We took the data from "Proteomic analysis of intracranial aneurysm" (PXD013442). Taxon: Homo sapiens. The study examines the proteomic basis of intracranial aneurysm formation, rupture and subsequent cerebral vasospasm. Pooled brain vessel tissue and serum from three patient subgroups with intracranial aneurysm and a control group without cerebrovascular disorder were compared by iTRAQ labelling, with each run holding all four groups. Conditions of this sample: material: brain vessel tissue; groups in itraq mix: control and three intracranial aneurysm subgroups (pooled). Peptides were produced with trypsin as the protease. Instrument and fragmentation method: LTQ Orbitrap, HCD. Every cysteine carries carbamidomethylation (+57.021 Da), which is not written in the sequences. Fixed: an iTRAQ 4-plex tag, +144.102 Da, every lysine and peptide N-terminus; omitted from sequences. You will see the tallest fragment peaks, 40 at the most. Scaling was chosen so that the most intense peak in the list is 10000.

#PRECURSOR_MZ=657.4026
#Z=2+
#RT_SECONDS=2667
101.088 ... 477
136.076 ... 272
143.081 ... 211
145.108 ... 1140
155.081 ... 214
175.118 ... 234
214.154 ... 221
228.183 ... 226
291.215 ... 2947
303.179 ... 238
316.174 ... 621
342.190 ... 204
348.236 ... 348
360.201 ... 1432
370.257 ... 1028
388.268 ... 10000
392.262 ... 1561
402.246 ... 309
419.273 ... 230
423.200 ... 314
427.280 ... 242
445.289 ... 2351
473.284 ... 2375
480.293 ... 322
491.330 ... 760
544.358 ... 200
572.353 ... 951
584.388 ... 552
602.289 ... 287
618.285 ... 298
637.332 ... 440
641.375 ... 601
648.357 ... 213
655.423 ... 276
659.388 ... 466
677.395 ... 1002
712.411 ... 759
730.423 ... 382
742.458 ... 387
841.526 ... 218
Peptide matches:
* GTGIVSAPVPK (confidence 0.99)
Modified residues: only the fixed ones | Elemental formula: C54[13C]6H104N14[15N]2O16 | Calculated monoisotopic mass: 1312.7958 Da | Share of listed intensity explained: 75% | Backbone bonds with an ion: 8 of 10 | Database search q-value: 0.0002 | Source protein: Small ribosomal subunit protein uS5 (RPS2, P15880) | Protein positions: 201-211 | Taxon: Homo sapiens | Precursor neutral mass: 1312.791 Da | Residues the ladder does not order: G1-T2, P8-V9
Fragment annotation: 145.11 (intact tag), 291.22 (y(1)), 303.18 (b(2)), 342.19 (b(3)-H2O), 360.20 (b(3)), 370.26 (y(2)-H2O), 388.27 (y(2)), 445.29 (a(4)), 473.28 (b(4)), 544.36 (a(5)), 572.35 (b(5)), 584.39 (y(4)), 641.38 (b(6)-H2O), 655.42 (y(5)), 659.39 (b(6)), 712.41 (b(7)-H2O), 730.42 (b(7)), 742.46 (y(6)), 841.53 (y(7))